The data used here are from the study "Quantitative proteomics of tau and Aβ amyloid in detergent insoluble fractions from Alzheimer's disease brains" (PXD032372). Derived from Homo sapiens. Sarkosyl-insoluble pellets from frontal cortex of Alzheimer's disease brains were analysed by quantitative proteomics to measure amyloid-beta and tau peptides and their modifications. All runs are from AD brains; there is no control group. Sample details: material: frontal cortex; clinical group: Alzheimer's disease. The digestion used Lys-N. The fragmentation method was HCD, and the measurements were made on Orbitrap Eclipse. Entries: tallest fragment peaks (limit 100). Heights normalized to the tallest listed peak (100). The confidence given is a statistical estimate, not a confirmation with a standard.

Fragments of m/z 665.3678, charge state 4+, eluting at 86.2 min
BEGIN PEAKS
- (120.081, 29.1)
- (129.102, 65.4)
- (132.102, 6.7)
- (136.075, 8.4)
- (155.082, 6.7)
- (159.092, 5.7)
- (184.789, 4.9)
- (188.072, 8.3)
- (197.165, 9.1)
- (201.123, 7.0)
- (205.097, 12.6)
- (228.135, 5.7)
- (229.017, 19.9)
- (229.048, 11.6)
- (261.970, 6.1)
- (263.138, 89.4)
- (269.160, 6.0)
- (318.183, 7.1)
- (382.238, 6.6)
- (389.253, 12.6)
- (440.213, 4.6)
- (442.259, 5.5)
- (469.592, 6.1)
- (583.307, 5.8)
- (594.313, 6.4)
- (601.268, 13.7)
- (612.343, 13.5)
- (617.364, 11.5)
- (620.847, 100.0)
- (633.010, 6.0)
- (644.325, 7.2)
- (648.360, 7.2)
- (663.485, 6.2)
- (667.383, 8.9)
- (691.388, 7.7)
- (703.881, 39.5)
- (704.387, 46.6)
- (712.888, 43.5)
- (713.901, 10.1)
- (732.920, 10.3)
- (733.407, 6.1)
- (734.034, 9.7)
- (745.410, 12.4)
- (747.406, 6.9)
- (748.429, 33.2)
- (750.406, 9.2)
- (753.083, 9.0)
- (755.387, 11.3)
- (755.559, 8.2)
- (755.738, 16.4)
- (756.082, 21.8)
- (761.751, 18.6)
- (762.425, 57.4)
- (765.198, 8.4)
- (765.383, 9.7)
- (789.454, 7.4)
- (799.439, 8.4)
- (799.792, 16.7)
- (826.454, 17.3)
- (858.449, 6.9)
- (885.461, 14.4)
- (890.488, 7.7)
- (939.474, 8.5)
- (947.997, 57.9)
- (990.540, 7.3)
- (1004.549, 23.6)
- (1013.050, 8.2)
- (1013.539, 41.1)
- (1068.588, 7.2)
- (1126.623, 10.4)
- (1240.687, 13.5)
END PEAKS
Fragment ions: y2 at 263.138, b10 at 1240.687, b10++ at 620.847, b12++ at 712.888, b13++ at 762.425, b14++ at 826.454, b15++ at 890.488, b16++ at 947.997, b17++ at 1004.549, b18++ at 1068.588, b19+++ at 761.751, b20+++ at 799.439, y8-NH3 at 990.540, b10-NH3++ at 612.343, b12-H2O++ at 703.881, b12-NH3++ at 704.387, b16-NH3++ at 939.474, int(VQ) at 228.135, int(IKF) at 389.253, imm(F) at 120.081, imm(W) at 159.092
Proposed peptide: KRLIGRTWNDPSVQQDIKFLPF
Estimated confidence: good
Modifications: none
Intensity explained: 52%
Bond coverage: 10 of 21
Protein match: Endoplasmic reticulum chaperone BiP (HSPA5, P11021)
Residues: 96-117
Species: Homo sapiens
Neutral mass: 2657.442 Da